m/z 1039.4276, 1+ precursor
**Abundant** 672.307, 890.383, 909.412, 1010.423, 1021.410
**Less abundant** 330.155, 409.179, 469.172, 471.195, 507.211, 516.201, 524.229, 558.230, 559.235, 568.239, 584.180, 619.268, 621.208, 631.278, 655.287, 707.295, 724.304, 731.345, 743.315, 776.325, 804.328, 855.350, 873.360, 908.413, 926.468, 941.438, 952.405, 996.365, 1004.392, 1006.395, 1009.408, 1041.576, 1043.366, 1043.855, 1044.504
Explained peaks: y4 524.229; y6 724.304; y7 855.350; y8 952.405; b5 516.201; b6 672.307; b8 890.383; y4-NH3 507.211; y6-NH3 707.295; b6-NH3 655.287; b8-NH3 873.360; precursor-H2O 1021.410
Top candidate: SPMAERSMM - secure
Mods: none; Formula: C40H70N12O14S3; Monoisotopic mass: 1038.4297 Da; Mass error: -9.0 ppm; Explained intensity: 43%; Backbone bonds with an ion: 6 of 8; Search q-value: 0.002; Source protein: Protein SON (SON, P18583); Protein's organism: Homo sapiens; Order taken from the database: A4-E5, S7-M8

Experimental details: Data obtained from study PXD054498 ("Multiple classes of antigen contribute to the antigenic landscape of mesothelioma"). The sample originates from Homo sapiens. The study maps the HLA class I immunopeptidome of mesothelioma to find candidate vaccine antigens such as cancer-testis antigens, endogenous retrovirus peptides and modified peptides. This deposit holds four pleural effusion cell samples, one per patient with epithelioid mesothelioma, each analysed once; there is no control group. The workflow contained no protease digestion step. Measurements were performed with Bruker Daltonics timsTOF series as the instrument.